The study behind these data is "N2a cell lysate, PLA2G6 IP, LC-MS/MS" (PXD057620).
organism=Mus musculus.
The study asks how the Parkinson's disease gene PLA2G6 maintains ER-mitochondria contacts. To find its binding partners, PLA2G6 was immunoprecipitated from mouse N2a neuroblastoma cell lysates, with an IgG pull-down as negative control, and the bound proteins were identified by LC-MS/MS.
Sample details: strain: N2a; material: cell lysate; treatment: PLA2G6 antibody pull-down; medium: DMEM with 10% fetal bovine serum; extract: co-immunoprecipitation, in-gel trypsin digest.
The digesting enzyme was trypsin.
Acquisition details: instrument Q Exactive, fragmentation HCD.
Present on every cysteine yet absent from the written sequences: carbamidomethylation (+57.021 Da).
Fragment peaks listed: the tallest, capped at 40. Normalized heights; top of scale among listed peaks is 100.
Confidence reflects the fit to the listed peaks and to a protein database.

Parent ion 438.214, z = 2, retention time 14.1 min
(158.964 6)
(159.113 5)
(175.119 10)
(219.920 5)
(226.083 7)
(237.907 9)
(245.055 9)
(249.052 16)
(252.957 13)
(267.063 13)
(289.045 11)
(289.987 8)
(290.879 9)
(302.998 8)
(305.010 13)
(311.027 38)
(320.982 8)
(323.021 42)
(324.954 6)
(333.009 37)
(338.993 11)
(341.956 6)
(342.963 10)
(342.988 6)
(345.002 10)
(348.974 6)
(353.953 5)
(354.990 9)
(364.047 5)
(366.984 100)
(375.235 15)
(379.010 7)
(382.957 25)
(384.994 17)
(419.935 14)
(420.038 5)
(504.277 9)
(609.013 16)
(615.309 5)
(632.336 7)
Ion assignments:
m/z 175.119: y1
m/z 226.083: b2-H2O
m/z 375.235: y3
m/z 504.277: y4
m/z 615.309: y5-NH3
m/z 632.336: y5
Top candidate: ENQESLR
Confidence: 90%
Modified residues: none; Elemental formula: C34H58N12O15; Backbone bonds with an ion: 4 of 6; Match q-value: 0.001; Protein match: Nestin (Nes, Q6P5H2); Species: Mus musculus; Precursor neutral mass: 874.413 Da; Order taken from the database: E1-N2, S5-L6